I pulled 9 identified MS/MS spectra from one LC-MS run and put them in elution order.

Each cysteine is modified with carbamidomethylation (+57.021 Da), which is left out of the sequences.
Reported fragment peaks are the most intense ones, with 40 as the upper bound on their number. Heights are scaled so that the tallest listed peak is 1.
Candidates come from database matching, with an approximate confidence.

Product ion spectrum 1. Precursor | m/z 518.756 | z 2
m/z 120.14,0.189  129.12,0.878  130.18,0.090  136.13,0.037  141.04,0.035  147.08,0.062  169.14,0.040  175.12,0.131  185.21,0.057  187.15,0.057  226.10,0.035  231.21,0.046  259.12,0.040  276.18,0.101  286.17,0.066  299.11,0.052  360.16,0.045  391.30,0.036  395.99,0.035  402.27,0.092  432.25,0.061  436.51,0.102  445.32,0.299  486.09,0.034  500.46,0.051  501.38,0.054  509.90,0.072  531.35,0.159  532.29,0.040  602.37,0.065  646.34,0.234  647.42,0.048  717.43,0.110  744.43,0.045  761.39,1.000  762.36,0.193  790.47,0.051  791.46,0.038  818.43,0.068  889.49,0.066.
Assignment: FKDDEVQR (secure)
Fragment assignments:
| m/z | ion |
|---|---|
| 175.12 | y1 |
| 259.12 | b2-17 |
| 276.18 | b2 |
| 286.17 | y2-17 |
| 391.30 | b3 |
| 402.27 | y3 |
| 436.51 | y7-18^2+ |
| 445.32 | y7^2+ |
| 509.90 | parent-18^2+ |
| 531.35 | y4 |
| 532.29 | y4 isotope |
| 646.34 | y5 |
| 647.42 | y5 isotope |
| 717.43 | b6-17 |
| 744.43 | y6-17 |
| 761.39 | y6 |
| 762.36 | y6 isotope |
| 889.49 | y7 |

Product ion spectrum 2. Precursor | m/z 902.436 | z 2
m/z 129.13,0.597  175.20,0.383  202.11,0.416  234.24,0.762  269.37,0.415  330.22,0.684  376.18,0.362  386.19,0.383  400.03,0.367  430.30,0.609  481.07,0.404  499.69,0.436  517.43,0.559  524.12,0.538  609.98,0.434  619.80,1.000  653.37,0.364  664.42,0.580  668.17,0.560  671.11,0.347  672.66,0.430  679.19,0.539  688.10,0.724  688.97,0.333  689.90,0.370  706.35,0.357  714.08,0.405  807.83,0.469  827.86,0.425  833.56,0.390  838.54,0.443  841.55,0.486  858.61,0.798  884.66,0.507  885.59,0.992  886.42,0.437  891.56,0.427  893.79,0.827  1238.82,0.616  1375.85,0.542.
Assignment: NSAGVHSATNFSNSPVSK (probable)
Fragment assignments:
| m/z | ion |
|---|---|
| 129.13 | y1-18 |
| 202.11 | b2 |
| 234.24 | y2 |
| 330.22 | b4 |
| 430.30 | y4 |
| 517.43 | y5 |
| 653.37 | b7 |
| 706.35 | b8-18 |
| 893.79 | parent-18^2+ |
| 1238.82 | y12 |
| 1375.85 | y13 |

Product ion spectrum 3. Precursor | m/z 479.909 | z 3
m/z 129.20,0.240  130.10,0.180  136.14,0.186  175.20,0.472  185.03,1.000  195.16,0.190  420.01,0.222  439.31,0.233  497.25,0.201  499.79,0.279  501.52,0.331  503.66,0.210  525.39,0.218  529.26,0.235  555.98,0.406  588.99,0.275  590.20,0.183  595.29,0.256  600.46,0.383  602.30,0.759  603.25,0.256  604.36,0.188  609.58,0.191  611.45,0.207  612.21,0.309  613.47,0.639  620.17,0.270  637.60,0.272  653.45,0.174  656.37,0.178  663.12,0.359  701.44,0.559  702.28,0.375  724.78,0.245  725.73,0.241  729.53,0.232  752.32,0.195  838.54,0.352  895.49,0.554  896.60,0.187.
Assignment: LVDSQGHVYYTR (secure)
Fragment assignments:
| m/z | ion |
|---|---|
| 136.14 | Y immonium |
| 175.20 | y1 |
| 195.16 | b2-18 |
| 420.01 | y6^2+ |
| 439.31 | y3 |
| 525.39 | b5-18 |
| 555.98 | y9^2+ |
| 600.46 | b6 |
| 602.30 | y4 |
| 603.25 | y4 isotope |
| 613.47 | y10^2+ |
| 663.12 | y11^2+ |
| 701.44 | y5 |
| 838.54 | y6 |
| 895.49 | y7 |
| 896.60 | y7 isotope |

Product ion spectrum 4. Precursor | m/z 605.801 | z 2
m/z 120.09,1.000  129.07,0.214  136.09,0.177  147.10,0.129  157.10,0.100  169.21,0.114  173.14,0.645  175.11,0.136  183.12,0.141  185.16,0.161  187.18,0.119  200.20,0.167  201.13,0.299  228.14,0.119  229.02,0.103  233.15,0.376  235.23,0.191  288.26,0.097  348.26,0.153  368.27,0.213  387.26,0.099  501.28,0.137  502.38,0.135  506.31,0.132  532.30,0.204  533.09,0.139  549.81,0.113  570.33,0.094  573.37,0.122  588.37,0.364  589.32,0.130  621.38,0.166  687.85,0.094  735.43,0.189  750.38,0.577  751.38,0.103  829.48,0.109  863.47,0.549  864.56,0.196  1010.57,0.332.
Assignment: SLFIEDSNASK (secure)
Fragment assignments:
| m/z | ion |
|---|---|
| 120.09 | F immonium |
| 129.07 | y1-18 |
| 147.10 | y1 |
| 173.14 | a2 |
| 183.12 | b2-18 |
| 201.13 | b2 |
| 288.26 | y3-17 |
| 348.26 | b3 |
| 506.31 | y5 |
| 621.38 | y6 |
| 750.38 | y7 |
| 751.38 | y7 isotope |
| 863.47 | y8 |
| 864.56 | y8 isotope |
| 1010.57 | y9 |

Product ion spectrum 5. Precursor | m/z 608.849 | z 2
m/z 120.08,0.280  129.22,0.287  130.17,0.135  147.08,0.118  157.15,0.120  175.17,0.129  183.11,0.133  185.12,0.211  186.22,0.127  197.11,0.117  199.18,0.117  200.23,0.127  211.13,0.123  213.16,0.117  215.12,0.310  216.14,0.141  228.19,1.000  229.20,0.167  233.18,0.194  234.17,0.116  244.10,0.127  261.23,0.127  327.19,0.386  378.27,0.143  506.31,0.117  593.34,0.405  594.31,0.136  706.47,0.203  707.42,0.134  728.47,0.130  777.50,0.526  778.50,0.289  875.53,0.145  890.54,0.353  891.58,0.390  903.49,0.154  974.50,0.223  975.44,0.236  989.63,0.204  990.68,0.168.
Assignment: INVIAISQGSSK (secure)
Fragment assignments:
| m/z | ion |
|---|---|
| 129.22 | y1-18 |
| 147.08 | y1 |
| 200.23 | a2 |
| 211.13 | b2-17 |
| 228.19 | b2 |
| 234.17 | y2 |
| 327.19 | b3 |
| 378.27 | y4 |
| 506.31 | y5 |
| 593.34 | y6 |
| 594.31 | y6 isotope |
| 706.47 | y7 |
| 777.50 | y8 |
| 778.50 | y8 isotope |
| 890.54 | y9 |
| 989.63 | y10 |

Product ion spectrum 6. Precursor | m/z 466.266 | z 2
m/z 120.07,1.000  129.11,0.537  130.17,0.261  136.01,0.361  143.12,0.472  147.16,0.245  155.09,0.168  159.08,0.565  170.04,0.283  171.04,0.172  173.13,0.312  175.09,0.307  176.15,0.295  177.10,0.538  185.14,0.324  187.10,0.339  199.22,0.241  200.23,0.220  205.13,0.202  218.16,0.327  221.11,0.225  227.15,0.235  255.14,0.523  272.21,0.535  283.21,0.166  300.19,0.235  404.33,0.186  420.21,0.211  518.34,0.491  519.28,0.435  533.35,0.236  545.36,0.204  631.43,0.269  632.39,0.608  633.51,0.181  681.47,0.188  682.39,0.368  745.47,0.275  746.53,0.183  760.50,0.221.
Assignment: WLVISDAK (secure)
Fragment assignments:
| m/z | ion |
|---|---|
| 129.11 | y1-18 |
| 147.16 | y1 |
| 218.16 | y2 |
| 272.21 | a2 |
| 283.21 | b2-17 |
| 300.19 | b2 |
| 420.21 | y4 |
| 533.35 | y5 |
| 632.39 | y6 |
| 633.51 | y6 isotope |
| 745.47 | y7 |

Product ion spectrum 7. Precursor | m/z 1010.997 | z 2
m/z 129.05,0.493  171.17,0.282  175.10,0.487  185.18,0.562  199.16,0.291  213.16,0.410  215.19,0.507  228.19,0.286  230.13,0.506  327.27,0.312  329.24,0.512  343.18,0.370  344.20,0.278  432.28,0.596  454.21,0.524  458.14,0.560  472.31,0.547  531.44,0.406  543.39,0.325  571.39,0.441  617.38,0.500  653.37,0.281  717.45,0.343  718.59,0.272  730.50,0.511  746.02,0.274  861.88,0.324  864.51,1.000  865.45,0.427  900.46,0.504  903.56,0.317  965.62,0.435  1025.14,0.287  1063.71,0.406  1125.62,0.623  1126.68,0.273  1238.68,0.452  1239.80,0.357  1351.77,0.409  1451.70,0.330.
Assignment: EINDVVIICTPGGDVEYK (probable)
Fragment assignments:
| m/z | ion |
|---|---|
| 215.19 | a2 |
| 329.24 | a3 |
| 454.21 | b4-18 |
| 472.31 | b4 |
| 543.39 | a5 |
| 571.39 | b5 |
| 653.37 | y5 or b6-17 |
| 864.51 | y8 |
| 865.45 | y8 isotope |
| 965.62 | y9 |
| 1125.62 | y10 |
| 1126.68 | y10 isotope |
| 1238.68 | y11 |
| 1239.80 | y11 isotope |
| 1351.77 | y12 |

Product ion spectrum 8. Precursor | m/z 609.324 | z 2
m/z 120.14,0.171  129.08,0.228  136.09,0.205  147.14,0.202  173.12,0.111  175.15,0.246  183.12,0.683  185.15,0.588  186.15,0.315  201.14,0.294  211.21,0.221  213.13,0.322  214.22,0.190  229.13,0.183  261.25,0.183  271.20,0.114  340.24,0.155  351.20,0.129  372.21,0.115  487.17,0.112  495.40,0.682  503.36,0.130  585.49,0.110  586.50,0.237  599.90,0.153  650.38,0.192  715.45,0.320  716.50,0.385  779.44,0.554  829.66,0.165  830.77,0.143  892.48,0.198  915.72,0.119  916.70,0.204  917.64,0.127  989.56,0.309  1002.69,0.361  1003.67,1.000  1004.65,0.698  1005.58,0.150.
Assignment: IDPIEFLENK (secure)
Fragment assignments:
| m/z | ion |
|---|---|
| 120.14 | F immonium |
| 129.08 | y1-18 |
| 147.14 | y1 |
| 201.14 | a2 |
| 211.21 | b2-18 |
| 229.13 | b2 |
| 261.25 | y2 |
| 372.21 | y3-18 |
| 495.40 | y8^2+ |
| 503.36 | y4 |
| 650.38 | y5 |
| 715.45 | b6 |
| 779.44 | y6 |
| 892.48 | y7 |
| 989.56 | y8 |

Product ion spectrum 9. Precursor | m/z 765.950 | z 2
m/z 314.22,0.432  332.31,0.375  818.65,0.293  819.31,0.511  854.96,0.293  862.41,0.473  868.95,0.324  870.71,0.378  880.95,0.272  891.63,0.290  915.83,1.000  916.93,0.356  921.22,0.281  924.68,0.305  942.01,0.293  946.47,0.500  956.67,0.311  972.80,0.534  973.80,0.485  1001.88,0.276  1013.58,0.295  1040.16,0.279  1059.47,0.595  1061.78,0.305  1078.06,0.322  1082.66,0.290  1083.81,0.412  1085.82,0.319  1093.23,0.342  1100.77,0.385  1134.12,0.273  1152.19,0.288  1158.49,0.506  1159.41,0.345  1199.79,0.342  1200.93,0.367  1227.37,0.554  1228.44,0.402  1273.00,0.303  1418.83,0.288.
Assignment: MSIVQNTLLSLAIK (probable)
Fragment assignments:
| m/z | ion |
|---|---|
| 314.22 | b3-18 |
| 332.31 | b3 |
| 972.80 | y9 |
| 1082.66 | y10-18 |
| 1100.77 | y10 |
| 1199.79 | y11 |
| 1200.93 | b11 |

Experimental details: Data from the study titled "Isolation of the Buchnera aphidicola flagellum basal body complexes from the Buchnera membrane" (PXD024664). The sample analysed here came from Buchnera aphidicola str. APS (Acyrthosiphon pisum). Tests a procedure to isolate flagellum basal body complexes from the membrane of the aphid endosymbiont Buchnera aphidicola. Samples were taken at five successive purification steps (lysate, pH 10, first spin, third spin, final pellet) and analysed by proteomics to follow the enrichment of flagellum-related proteins. Conditions of this sample: strain: APS (symbiont of Acyrthosiphon pisum); material: Buchnera cells isolated from pea aphids; host: Acyrthosiphon pisum line LSR1, 4th instar. The protease used was trypsin. Which instrument? Orbitrap Fusion. Expect fragment mass errors of up to 0.5 m/z.